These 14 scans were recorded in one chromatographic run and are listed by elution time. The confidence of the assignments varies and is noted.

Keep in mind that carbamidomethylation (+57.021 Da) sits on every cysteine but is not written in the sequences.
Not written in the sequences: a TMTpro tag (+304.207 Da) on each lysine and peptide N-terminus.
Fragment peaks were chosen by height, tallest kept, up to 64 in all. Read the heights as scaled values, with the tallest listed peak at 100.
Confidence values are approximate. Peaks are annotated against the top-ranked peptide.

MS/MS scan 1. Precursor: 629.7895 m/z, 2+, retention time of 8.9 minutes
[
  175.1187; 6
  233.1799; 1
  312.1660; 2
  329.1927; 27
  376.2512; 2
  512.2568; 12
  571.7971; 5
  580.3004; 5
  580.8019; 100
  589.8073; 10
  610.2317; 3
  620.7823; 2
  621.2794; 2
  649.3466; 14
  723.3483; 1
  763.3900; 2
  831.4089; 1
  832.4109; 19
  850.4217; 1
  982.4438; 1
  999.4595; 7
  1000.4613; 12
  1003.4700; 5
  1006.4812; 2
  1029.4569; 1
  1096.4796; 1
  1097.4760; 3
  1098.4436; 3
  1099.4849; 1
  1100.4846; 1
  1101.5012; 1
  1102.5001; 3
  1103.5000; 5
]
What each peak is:
  175.12 y1 +R
  329.19 y3 +PG
  610.23 y5 +NS[Phospho]
  376.25 b1 +A
  649.35 b4 +SAD
  763.39 b5 +N
  312.17 y3-NH3
  512.26 y5-H3PO4
  832.41 b6-H3PO4
  580.80 prec-H3PO4++
  620.78 prec-H2O++
  621.28 prec-NH3++
Proposed peptide: ASADNS[Phospho]PGR (0.98)
Share of listed intensity explained: 73% | Cleavages seen: 5 of 8 | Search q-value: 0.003

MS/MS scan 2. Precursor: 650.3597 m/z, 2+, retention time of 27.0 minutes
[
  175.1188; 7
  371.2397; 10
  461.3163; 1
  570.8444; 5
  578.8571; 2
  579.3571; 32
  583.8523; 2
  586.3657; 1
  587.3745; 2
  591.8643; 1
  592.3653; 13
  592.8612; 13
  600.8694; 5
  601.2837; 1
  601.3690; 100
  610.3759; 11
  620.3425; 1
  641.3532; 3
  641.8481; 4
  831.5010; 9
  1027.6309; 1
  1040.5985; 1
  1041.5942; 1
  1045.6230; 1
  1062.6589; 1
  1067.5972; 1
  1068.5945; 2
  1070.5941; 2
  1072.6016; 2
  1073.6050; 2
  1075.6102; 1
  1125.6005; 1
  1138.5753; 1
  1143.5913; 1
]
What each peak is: none made
Proposed peptide: unidentified

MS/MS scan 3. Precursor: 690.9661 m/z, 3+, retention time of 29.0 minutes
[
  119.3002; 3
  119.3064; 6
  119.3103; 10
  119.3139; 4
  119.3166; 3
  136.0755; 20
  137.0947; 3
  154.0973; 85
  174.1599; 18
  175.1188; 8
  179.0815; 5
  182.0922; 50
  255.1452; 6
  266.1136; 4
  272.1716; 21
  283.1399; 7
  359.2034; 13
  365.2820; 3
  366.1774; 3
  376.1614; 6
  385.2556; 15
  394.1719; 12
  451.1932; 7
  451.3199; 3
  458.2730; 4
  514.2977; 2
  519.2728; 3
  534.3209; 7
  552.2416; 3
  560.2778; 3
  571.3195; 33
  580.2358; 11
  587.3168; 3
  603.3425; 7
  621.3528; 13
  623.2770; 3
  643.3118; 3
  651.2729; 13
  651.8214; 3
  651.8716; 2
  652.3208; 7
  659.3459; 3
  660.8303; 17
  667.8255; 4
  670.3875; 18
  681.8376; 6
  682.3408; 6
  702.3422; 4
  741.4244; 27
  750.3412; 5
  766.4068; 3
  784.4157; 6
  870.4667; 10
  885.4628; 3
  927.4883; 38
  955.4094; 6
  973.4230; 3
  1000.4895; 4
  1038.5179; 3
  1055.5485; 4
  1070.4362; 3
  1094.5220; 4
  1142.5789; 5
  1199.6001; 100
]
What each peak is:
  175.12 y1 +R
  272.17 y2 +P
  359.20 y3 +S
  458.27 y4 +V
  587.32 y5 +E
  702.34 y6 +D
  534.32 b3 +SAA
  621.35 b4 +S
  784.42 b5 +Y
  885.46 b6 +T
  1000.49 b7 +D
  255.15 y2-NH3
  973.42 y9-H3PO4
  603.34 b4-H2O
  766.41 b5-H2O
  136.08 imm. Y
Proposed peptide: SAASYTDS[Phospho]SDDEVSPR (0.50) / SAASYTDSS[Phospho]DDEVSPR (0.45)
Same sequence; the site is what is uncertain.

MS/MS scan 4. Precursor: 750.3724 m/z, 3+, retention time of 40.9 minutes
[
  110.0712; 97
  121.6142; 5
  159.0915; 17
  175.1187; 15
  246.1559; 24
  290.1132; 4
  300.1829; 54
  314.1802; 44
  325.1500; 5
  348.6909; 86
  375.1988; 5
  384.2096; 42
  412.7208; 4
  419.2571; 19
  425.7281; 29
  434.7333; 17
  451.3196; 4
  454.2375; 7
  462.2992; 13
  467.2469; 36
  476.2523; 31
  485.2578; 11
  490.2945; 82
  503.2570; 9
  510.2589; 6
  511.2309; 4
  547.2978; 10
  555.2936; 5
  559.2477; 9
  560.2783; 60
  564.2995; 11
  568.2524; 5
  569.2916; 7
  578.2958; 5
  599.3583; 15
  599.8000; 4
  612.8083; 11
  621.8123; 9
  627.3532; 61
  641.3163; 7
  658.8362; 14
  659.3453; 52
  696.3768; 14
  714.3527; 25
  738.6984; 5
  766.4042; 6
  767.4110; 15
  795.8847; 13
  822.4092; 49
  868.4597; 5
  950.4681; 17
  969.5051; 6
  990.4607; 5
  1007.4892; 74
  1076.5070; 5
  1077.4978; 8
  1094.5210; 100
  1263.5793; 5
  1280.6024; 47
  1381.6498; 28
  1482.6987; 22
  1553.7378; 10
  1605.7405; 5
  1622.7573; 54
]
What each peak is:
  175.12 y1 +R
  246.16 y2 +A
  375.20 y3 +E
  503.26 y5 +GA
  560.28 y6 +G
  659.35 y7 +V
  822.41 y8 +Y
  950.47 y9 +Q
  1007.49 y10 +G
  1094.52 y11 +S
  1280.60 y12 +W
  1381.65 y13 +T
  1482.70 y14 +T
  1553.74 y15 +A
  1622.76 y16 +S[Dehydrated]
  419.26 b1 +N
  490.29 b2 +A
  627.35 b3 +H
  314.18 b3++
  696.38 b4 +S[Dehydrated]
  348.69 b4++
  767.41 b5 +A
  384.21 b5++
  868.46 b6 +T
  434.73 b6++
  969.51 b7 +T
  485.26 b7++
  578.30 b8++ +W
  621.81 b9++ +S
  714.35 b11++ +GQ
  795.88 b12++ +Y
  990.46 y10-NH3
  1076.51 y11-H2O
  1077.50 y11-NH3
  1263.58 y12-NH3
  1605.74 y16-NH3
  425.73 b6-H2O++
  476.25 b7-H2O++
  569.29 b8-H2O++
  612.81 b9-H2O++
  641.32 b10-H2O++
  462.30 a2
  599.36 a3
  110.07 imm. H
  159.09 imm. W
Proposed peptide: NAHS[Dehydrated]ATTWSGQYVGGAEAR (0.90)
Share of listed intensity explained: 87% | Cleavages seen: 17 of 18 | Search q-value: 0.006

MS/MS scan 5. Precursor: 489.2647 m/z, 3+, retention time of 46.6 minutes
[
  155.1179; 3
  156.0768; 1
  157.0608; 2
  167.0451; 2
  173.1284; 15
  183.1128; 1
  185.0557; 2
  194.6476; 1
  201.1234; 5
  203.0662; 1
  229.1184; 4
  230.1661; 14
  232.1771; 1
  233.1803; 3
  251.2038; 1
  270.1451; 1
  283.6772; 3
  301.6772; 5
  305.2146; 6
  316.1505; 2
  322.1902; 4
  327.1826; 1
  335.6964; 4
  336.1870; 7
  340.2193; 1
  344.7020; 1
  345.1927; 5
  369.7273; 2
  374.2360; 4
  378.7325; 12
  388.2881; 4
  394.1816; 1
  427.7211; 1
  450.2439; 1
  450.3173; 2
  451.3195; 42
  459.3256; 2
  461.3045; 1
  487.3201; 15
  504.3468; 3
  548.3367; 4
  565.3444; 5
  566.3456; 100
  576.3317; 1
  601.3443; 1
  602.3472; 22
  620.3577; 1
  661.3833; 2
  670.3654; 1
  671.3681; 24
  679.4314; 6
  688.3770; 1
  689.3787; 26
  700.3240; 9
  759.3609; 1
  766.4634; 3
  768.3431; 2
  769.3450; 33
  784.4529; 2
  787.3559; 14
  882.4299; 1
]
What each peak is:
  451.32 y1 +K
  566.35 y2 +D
  283.68 y2++
  679.43 y3 +L
  340.22 y3++
  766.46 y4 +S
  700.32 b3 +S[Phospho]LD
  787.36 b4 +S
  548.34 y2-H2O
  487.32 b2-H3PO4
  602.35 b3-H3PO4
  689.38 b4-H3PO4
  769.35 b4-H2O
  882.43 b5-H2O
  759.36 a4
  173.13 internal-SL-CO
  183.11 internal-SL-H2O
  185.06 internal-DS-H2O
  201.12 internal-SL
  203.07 internal-DS
  229.12 internal-LD
  316.15 internal-LDS
  305.21 cleaved tag
Proposed peptide: S[Phospho]LDSLDK (0.95)
Share of listed intensity explained: 71% | Cleavages seen: 4 of 6 | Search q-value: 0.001

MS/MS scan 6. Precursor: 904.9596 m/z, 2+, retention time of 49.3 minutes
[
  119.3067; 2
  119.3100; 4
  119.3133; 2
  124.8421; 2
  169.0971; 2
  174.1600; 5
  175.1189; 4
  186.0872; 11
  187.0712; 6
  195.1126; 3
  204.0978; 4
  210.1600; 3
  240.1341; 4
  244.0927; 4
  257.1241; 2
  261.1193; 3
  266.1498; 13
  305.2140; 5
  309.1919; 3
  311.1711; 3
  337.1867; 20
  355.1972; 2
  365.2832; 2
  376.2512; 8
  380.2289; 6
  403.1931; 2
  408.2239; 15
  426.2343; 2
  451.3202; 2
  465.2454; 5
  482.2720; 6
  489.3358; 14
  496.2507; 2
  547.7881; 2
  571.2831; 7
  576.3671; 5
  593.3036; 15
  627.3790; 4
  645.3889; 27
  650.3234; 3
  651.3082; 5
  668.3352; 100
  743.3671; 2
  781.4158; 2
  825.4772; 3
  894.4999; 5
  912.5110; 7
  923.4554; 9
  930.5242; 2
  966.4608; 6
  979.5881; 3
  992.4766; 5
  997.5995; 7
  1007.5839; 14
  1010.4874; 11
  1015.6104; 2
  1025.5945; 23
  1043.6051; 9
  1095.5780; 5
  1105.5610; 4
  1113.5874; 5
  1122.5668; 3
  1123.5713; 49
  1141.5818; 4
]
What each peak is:
  204.10 y2 +QG
  261.12 y3 +G
  403.19 y5 +AA
  571.28 y7 +PA
  668.34 y8 +P
  781.42 y9 +L
  376.25 b1 +A
  489.34 b2 +L
  576.37 b3 +S
  743.37 b4 +S[Phospho]
  1141.58 b8
  186.09 y2-H2O
  187.07 y2-NH3
  244.09 y3-NH3
  651.31 y8-NH3
  645.39 b4-H3PO4
  923.46 b6-H2O
  930.52 b7-H3PO4
  1010.49 b7-H2O
  1043.61 b8-H3PO4
  1123.57 b8-H2O
  1113.59 a8
  169.10 internal-PA
  195.11 internal-PP
  240.13 internal-PAA
  257.12 internal-AGQ
  266.15 internal-PPA
  311.17 internal-PAAA
  337.19 internal-PPAA
  408.22 internal-PPAAA
  465.25 internal-PPAAAG
  496.25 internal-PAAAGQ
  305.21 cleaved tag
Proposed peptide: ALSS[Phospho]PTSLPPAAAGQG (0.99)
Share of listed intensity explained: 70% | Cleavages seen: 10 of 15 | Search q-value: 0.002 | Cleavage: one end was not made by the enzyme

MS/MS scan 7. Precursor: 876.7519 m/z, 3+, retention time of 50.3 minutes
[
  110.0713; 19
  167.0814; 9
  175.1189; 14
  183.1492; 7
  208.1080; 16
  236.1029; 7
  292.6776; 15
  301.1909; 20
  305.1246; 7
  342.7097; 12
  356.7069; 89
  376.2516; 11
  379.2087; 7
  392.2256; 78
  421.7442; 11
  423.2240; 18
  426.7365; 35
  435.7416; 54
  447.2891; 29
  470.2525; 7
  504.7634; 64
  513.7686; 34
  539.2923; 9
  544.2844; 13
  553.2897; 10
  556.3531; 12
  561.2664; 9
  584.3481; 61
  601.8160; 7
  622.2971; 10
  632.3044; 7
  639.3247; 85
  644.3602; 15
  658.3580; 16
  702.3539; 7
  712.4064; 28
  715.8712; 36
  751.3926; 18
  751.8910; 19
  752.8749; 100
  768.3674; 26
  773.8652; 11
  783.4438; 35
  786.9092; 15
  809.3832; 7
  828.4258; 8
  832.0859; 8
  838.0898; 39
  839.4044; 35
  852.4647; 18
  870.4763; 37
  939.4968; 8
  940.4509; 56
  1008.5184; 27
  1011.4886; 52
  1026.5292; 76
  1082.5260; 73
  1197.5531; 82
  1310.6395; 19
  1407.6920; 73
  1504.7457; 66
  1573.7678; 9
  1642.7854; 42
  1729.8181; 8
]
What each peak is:
  175.12 y1 +R
  379.21 y3 +GF
  639.32 y5 +PY
  768.37 y6 +E
  839.40 y7 +A
  940.45 y8 +T
  1011.49 y9 +A
  1082.53 y10 +A
  1197.55 y11 +D
  1310.64 y12 +I
  1407.69 y13 +P
  1504.75 y14 +P
  752.87 y14++
  376.25 b1 +A
  447.29 b2 +A
  584.35 b3 +H
  292.68 b3++
  712.41 b4 +Q
  356.71 b4++
  783.44 b5 +A
  392.23 b5++
  870.48 b6 +S
  435.74 b6++
  773.87 b12++
  809.38 b13++ +A
  622.30 y5-NH3
  1573.77 y15-H3PO4
  852.46 b6-H2O
  426.74 b6-H2O++
  939.50 b7-H2O
  470.25 b7-H2O++
  1026.53 b8-H3PO4
  513.77 b8-H3PO4++
  556.35 a3
  423.22 internal-PPID
  110.07 imm. H
Proposed peptide: AAHQASSS[Phospho]PPIDAATAEPYGFR (0.75) / AAHQASS[Phospho]SPPIDAATAEPYGFR (0.20)
Same sequence; the site is what is uncertain.

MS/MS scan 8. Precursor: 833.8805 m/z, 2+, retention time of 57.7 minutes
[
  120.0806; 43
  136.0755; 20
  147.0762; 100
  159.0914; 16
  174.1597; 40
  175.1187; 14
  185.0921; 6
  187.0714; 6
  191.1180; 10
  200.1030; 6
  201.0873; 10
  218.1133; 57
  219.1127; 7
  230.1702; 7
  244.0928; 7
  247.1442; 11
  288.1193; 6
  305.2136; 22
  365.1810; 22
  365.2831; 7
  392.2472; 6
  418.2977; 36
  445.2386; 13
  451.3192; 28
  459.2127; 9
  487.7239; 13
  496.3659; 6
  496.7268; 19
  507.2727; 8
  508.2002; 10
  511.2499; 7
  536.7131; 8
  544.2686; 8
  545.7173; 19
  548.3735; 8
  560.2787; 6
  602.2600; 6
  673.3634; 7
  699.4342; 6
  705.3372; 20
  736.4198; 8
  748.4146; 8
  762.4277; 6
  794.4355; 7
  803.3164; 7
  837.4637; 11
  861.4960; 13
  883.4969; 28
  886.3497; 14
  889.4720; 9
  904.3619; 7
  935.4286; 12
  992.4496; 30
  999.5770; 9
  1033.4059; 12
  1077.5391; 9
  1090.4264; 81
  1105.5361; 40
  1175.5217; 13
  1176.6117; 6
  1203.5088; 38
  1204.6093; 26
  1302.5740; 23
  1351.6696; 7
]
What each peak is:
  147.08 y1 +Q
  218.11 y2 +A
  365.18 y3 +F
  392.25 b1 +S
  507.27 b2 +D
  803.32 b4 +S[Phospho]E
  904.36 b5 +T
  1033.41 b6 +E
  1090.43 b7 +G
  1203.51 b8 +L
  1302.57 b9 +V
  200.10 y2-H2O
  201.09 y2-NH3
  705.34 b4-H3PO4
  886.35 b5-H2O
  935.43 b6-H3PO4
  992.45 b7-H3PO4
  1105.54 b8-H3PO4
  1204.61 b9-H3PO4
  1351.67 b10-H3PO4
  1175.52 a8
  187.07 internal-EG
  191.12 internal-FA-CO
  219.11 internal-FA
  247.14 internal-VF
  288.12 internal-TEG
  120.08 imm. F
  305.21 cleaved tag
Proposed peptide: SDS[Phospho]ETEGLVFAQ (0.99)
Share of listed intensity explained: 59% | Cleavages seen: 10 of 11 | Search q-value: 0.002 | Cleavage: one end was not made by the enzyme

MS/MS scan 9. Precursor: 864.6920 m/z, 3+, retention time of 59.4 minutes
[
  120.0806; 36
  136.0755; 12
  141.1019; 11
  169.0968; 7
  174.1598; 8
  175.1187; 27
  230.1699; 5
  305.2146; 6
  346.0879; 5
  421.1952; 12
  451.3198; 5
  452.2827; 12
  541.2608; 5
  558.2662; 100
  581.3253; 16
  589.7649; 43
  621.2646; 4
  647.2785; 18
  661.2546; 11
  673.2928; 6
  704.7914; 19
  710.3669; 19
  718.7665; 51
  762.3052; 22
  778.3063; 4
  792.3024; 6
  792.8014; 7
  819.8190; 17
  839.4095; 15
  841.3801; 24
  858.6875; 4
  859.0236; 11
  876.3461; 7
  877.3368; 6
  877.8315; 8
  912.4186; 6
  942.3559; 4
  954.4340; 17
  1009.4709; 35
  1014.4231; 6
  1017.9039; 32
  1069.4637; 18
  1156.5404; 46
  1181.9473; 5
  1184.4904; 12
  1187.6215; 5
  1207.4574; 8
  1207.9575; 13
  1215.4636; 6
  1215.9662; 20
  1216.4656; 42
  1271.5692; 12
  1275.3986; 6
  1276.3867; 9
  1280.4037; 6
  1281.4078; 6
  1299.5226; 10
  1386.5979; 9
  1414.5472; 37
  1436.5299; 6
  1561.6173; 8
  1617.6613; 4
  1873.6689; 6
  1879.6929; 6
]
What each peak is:
  175.12 y1 +R
  558.27 y4 +GYY
  673.29 y5 +D
  841.38 y7 +PA
  421.20 y7++
  912.42 y8 +A
  1009.47 y9 +P
  1156.54 y10 +F
  647.28 y11++ +D[Cation:Na]
  704.79 y12++ +D
  762.31 y13++ +D
  819.82 y14++ +D
  877.34 y15++ +D
  452.28 b1 +F
  581.33 b2 +E
  710.37 b3 +E
  839.41 b4 +E
  954.43 b5 +D
  1069.46 b6 +D
  1184.49 b7 +D
  1299.52 b8 +D
  1436.53 b9 +D[Cation:Na]
  858.69 prec-H2O+++
  859.02 prec-NH3+++
  141.10 internal-PA-CO
  169.10 internal-PA
  346.09 internal-DDD
  120.08 imm. F
  136.08 imm. Y
  305.21 cleaved tag
  877.83 y15++ M+1
Proposed peptide: FEEEDDDDDFPAPADGYYR, carrying a sodium ion in place of a proton (+21.982 Da) at an undetermined site (0.90)

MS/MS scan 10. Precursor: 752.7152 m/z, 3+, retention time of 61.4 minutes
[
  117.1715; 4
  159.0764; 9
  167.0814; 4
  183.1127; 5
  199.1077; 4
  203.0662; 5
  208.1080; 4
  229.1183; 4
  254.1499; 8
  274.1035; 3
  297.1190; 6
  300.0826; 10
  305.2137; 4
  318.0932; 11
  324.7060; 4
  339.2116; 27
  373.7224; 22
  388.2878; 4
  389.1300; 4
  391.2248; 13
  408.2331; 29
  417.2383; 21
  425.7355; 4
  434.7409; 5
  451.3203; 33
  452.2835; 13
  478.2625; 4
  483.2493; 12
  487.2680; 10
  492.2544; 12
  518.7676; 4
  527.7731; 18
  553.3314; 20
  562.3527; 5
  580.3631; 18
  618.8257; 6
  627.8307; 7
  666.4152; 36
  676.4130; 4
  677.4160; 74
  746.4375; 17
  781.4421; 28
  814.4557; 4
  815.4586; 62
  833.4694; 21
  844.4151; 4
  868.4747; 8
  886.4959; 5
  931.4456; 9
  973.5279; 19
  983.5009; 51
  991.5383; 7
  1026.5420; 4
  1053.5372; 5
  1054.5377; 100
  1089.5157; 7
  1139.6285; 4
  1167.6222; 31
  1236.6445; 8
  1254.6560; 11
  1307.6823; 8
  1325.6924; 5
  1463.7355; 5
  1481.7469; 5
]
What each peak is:
  451.32 y1 +K
  580.36 y2 +E
  677.42 y3 +P
  339.21 y3++
  844.42 y4 +S[Phospho]
  931.45 y5 +S
  1089.52 y7 +SA
  452.28 b1 +F
  553.33 b2 +T
  666.42 b3 +I
  781.44 b4 +D
  868.47 b5 +S
  983.50 b6 +D
  1054.54 b7 +A
  1167.62 b8 +I
  1254.66 b9 +S
  1325.69 b10 +A
  562.35 y2-H2O
  746.44 y4-H3PO4
  373.72 y4-H3PO4++
  833.47 y5-H3PO4
  417.24 y5-H3PO4++
  991.54 y7-H3PO4
  1236.64 b9-H2O
  1307.68 b10-H2O
  1481.75 b12-H3PO4
  1026.54 a7
  1139.63 a8
  159.08 internal-SA
  203.07 internal-DS
  229.12 internal-ID
  274.10 internal-SDA
  300.08 internal-DSD-H2O
  318.09 internal-DSD
  389.13 internal-DSDA
  305.21 cleaved tag
Proposed peptide: FTIDSDAISASS[Phospho]PEK (0.99)
Share of listed intensity explained: 71% | Cleavages seen: 14 of 14 | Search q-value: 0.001

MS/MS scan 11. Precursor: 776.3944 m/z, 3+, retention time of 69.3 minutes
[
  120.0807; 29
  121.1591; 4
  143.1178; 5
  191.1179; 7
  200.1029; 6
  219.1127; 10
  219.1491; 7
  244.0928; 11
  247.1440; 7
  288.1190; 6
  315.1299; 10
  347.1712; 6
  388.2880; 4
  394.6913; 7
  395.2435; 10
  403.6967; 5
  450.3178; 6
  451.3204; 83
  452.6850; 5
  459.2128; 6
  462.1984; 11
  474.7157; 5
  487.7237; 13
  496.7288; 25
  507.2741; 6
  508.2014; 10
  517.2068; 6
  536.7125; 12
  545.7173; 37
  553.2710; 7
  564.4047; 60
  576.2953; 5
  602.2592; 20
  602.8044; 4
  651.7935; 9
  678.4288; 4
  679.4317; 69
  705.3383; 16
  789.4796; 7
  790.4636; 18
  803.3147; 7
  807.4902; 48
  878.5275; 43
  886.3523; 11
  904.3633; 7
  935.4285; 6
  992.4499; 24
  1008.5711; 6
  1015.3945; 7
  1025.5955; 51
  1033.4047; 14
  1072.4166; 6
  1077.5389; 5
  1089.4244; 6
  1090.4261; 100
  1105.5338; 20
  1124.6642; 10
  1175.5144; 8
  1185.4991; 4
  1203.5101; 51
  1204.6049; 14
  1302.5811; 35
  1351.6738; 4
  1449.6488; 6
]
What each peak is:
  451.32 y1 +K
  564.40 y2 +L
  679.43 y3 +D
  807.49 y4 +Q
  878.53 y5 +A
  1025.60 y6 +F
  1124.66 y7 +V
  507.27 b2 +SD
  803.31 b4 +S[Phospho]E
  904.36 b5 +T
  1033.40 b6 +E
  1090.43 b7 +G
  1203.51 b8 +L
  1302.58 b9 +V
  1449.65 b10 +F
  789.48 y4-H2O
  790.46 y4-NH3
  395.24 y4-H2O++
  1008.57 y6-NH3
  576.30 b3-H3PO4
  705.34 b4-H3PO4
  886.35 b5-H2O
  935.43 b6-H3PO4
  1015.39 b6-H2O
  992.45 b7-H3PO4
  1072.42 b7-H2O
  1105.53 b8-H3PO4
  1185.50 b8-H2O
  1204.60 b9-H3PO4
  1351.67 b10-H3PO4
  1175.51 a8
  191.12 internal-FA-CO
  200.10 internal-AQ
  219.11 internal-FA
  219.15 internal-VF-CO
  244.09 internal-QD
  247.14 internal-VF
  288.12 internal-TEG
  315.13 internal-AQD
  347.17 internal-FAQ
  462.20 internal-FAQD
  120.08 imm. F
Proposed peptide: SDS[Phospho]ETEGLVFAQDLK (0.85) / S[Phospho]DSETEGLVFAQDLK (0.15)
Same sequence; the site is what is uncertain.
Share of listed intensity explained: 81% | Cleavages seen: 12 of 14 | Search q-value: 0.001

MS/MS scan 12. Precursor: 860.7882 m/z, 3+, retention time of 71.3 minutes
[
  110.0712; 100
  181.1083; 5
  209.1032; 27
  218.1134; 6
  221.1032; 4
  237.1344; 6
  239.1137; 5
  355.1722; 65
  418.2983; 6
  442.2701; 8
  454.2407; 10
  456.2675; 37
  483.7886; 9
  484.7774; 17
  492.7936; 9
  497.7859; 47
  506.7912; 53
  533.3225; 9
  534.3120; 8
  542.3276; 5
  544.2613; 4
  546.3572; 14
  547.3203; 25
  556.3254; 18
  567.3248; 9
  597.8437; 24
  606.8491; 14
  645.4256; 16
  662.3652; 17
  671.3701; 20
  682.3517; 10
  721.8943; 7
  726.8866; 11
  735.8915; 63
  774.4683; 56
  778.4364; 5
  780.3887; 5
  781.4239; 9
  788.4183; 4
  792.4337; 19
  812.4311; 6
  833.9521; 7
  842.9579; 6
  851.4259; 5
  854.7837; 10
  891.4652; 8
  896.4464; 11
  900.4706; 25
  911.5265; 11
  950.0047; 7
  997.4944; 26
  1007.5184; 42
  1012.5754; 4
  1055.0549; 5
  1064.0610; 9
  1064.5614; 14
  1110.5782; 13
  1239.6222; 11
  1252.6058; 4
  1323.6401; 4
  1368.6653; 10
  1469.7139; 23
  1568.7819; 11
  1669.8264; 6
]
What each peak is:
  218.11 y2 +AQ
  355.17 y3 +H
  454.24 y4 +V
  567.32 y5 +L
  682.35 y6 +D
  781.42 y7 +V
  896.45 y8 +D
  997.49 y9 +T
  1110.58 y10 +I
  1239.62 y11 +E
  1368.67 y12 +E
  1469.71 y13 +T
  1568.78 y14 +V
  1669.83 y15 +T
  418.30 b1 +L
  546.36 b2 +Q
  645.43 b3 +V
  774.47 b4 +E
  911.53 b5 +H
  456.27 b5++
  1012.58 b6 +T
  506.79 b6++
  556.33 b7++ +V
  606.85 b8++ +T
  671.37 b9++ +E
  735.89 b10++ +E
  792.43 b11++ +I
  842.96 b12++ +T
  900.47 b13++ +D
  950.00 b14++ +V
  1007.52 b15++ +D
  1064.06 b16++ +L
  497.79 b6-H2O++
  547.32 b7-H2O++
  597.84 b8-H2O++
  662.37 b9-H2O++
  726.89 b10-H2O++
  833.95 b12-H2O++
  891.47 b13-H2O++
  1055.05 b16-H2O++
  854.78 prec-H2O+++
  181.11 internal-HA-CO
  209.10 internal-HA
  221.10 internal-HT-H2O
  237.13 internal-VH
  239.11 internal-HT
  110.07 imm. H
  1064.56 b16++ M+1
Proposed peptide: LQVEHTVTEEITDVDLVHAQ (0.99)
Share of listed intensity explained: 90% | Cleavages seen: 18 of 19 | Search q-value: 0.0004 | Cleavage: one end was not made by the enzyme

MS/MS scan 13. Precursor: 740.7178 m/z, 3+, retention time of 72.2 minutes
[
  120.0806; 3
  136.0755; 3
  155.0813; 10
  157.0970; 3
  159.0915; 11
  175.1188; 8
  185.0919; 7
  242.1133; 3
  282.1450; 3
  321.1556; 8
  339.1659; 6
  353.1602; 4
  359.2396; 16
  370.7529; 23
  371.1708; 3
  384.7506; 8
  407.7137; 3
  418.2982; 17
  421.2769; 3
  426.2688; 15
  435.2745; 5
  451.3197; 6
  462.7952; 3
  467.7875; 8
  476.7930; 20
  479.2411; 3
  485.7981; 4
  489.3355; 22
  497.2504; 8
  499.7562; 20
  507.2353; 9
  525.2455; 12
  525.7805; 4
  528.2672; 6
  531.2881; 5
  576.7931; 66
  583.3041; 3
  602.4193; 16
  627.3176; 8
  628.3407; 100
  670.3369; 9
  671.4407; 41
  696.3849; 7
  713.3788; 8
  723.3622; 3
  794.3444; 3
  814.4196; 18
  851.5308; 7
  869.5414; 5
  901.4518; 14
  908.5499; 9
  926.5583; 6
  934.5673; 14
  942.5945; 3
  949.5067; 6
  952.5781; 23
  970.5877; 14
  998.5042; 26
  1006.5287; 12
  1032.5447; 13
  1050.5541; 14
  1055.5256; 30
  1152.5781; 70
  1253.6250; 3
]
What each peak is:
  175.12 y1 +R
  359.24 y3 +AL
  531.29 y5 +GD
  628.34 y6 +P
  814.42 y7 +W
  407.71 y7++
  901.45 y8 +S
  998.50 y9 +P
  499.76 y9++
  1055.53 y10 +G
  528.27 y10++
  1152.58 y11 +P
  576.79 y11++
  1253.63 y12 +T
  627.32 y12++
  418.30 b1 +L
  489.34 b2 +A
  602.42 b3 +I
  671.44 b4-H3PO4
  869.54 b6-H3PO4
  949.51 b6-H2O
  970.59 b7-H3PO4
  1050.55 b7-H2O
  155.08 internal-PG
  157.10 internal-PS-CO
  185.09 internal-PS
  242.11 internal-GPS
  339.17 internal-PGPS
  353.16 internal-PSW-H2O
  371.17 internal-PSW
  525.25 internal-PGPSW
  159.09 imm. W
Proposed peptide: LAIS[Phospho]PTTPGPSWPGDALR (0.99)
Share of listed intensity explained: 70% | Cleavages seen: 13 of 17 | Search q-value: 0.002 | Cleavage: one end was not made by the enzyme

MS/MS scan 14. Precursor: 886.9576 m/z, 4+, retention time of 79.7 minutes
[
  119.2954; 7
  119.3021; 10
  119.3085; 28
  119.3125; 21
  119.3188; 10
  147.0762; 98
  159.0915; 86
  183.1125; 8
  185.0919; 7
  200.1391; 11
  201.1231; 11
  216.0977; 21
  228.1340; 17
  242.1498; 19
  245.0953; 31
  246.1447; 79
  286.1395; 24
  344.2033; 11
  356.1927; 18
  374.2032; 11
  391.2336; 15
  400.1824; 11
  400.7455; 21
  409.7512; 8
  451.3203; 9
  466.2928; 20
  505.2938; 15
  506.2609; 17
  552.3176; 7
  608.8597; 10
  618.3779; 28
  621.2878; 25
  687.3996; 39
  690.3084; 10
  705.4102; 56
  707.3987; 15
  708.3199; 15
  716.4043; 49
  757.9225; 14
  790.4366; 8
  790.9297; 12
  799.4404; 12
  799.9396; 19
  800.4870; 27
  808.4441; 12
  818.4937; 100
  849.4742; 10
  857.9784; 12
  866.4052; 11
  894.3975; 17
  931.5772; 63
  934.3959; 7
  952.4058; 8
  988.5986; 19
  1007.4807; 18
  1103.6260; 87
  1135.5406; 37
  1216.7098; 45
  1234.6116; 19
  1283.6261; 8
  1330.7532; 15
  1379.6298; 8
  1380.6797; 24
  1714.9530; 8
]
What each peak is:
  147.08 y1 +Q
  246.14 y2 +V
  374.20 y3 +Q
  1283.63 y11
  1380.68 y12 +P
  505.29 b2 +EA
  618.38 b3 +L
  705.41 b4 +S
  818.49 b5 +I
  931.58 b6 +I
  988.60 b7 +G
  1103.63 b8 +D
  1216.71 b9 +I
  1330.75 b10 +N
  228.13 y2-H2O
  356.19 y3-H2O
  687.40 b4-H2O
  800.49 b5-H2O
  1714.95 b14-H2O
  183.11 internal-LS-H2O
  201.12 internal-LS
  216.10 internal-NT
  242.15 internal-LQ
  245.10 internal-PM[Oxidation]
  286.14 internal-IGD
  391.23 internal-PPPV
  400.18 internal-GDIN
  506.26 internal-PPPVD
  621.29 internal-PPPVDD
  159.09 imm. W
Proposed peptide: EALSIIGDINTTTVSTPM[Oxidation]PPPVDDSWLQVQ (0.85)
Share of listed intensity explained: 67% | Cleavages seen: 14 of 29 | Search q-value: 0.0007 | Cleavage: one end was not made by the enzyme

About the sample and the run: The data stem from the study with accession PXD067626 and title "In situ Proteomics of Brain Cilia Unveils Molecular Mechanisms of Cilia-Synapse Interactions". The sample was prepared from Mus musculus. Experimental condition: extract: streptavidin-enriched biotinylated proteins. The enzyme used for digestion was trypsin. Precursors were fragmented using HCD.